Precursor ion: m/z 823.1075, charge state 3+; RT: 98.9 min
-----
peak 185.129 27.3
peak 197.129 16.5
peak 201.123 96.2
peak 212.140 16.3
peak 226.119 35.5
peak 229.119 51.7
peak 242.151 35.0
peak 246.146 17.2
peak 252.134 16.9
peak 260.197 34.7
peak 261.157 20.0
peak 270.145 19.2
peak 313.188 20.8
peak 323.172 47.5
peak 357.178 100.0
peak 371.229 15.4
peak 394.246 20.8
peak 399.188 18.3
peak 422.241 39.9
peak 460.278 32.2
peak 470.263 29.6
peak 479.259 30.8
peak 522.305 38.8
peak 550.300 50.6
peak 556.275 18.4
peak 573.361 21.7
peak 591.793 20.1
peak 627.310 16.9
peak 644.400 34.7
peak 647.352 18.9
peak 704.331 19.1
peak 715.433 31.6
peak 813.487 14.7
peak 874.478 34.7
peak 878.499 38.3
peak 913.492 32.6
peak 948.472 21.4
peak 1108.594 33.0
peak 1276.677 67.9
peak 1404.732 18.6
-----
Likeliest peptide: DIQLATPPQVGAPATEYAALAELK
Match probability: 0.99
Mods: none
Chemical formula: C111H179N27O36
Theoretical neutral mass: 2466.3006 Da
Matched intensity: 77%
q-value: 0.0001
Residues the ladder does not order: D1-I2, A5-T6, P7-V10, G11-A12, P13-A14, T15-E16, A21-E22, L23-K24
Fragment matches:
185.129  internal-LA
201.123  a2
226.119  internal-PQ
229.119  b2
242.151  internal-IQ
252.134  internal-ATP-H2O
260.197  y2
270.145  internal-ATP
313.188  internal-QLA
323.172  internal-PPQ
357.178  b3
371.229  y3-H2O
399.188  internal-PATE
422.241  internal-PPQV
460.278  y4
470.263  b4
479.259  internal-PPQVG
550.300  internal-PPQVGA
573.361  y5
644.400  y6
715.433  y7
878.499  y8
913.492  y18 2+
1108.594  y10
1276.677  y12
1404.732  y14

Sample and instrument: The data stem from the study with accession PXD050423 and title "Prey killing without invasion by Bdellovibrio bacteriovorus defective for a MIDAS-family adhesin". Sample details: organism: Escherichia coli prey with Bdellovibrio bacteriovorus predator; strain: B. bacteriovorus HD100 Δbd0875 on E. coli S17-1; material: empty bdelloplasts enriched by Percoll gradient; genotype: predator deletion of bd0875 (MIDAS adhesin). The digest was prepared with trypsin. The fragmentation method was HCD, and the measurements were made on Q Exactive.